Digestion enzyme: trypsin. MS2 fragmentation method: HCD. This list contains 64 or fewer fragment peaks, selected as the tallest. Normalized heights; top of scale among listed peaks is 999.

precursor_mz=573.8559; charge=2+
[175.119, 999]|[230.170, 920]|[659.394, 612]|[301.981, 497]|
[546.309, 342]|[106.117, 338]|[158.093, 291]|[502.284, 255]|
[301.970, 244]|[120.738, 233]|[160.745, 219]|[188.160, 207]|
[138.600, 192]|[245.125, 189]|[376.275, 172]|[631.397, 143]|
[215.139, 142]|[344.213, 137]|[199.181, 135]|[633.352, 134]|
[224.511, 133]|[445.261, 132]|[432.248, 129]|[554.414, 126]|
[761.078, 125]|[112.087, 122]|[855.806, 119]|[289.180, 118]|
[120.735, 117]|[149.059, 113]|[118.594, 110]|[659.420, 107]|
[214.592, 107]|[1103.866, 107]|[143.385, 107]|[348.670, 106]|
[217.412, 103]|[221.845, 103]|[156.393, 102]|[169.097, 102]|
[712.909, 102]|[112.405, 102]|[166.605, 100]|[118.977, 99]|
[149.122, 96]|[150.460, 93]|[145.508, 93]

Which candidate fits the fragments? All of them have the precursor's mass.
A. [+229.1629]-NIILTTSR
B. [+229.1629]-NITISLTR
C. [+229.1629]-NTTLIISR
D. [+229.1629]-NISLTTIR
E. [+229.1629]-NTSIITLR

C: [+229.1629]-NTTLIISR.

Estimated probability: 0.95
Annotation: 175.119 y1; 230.170 intact tag; 659.394 b4; 546.309 b3; 158.093 y1-NH3; 245.125 y2-NH3; 631.397 a4; 344.213 b1; 445.261 b2; 112.087 imm. R-NH3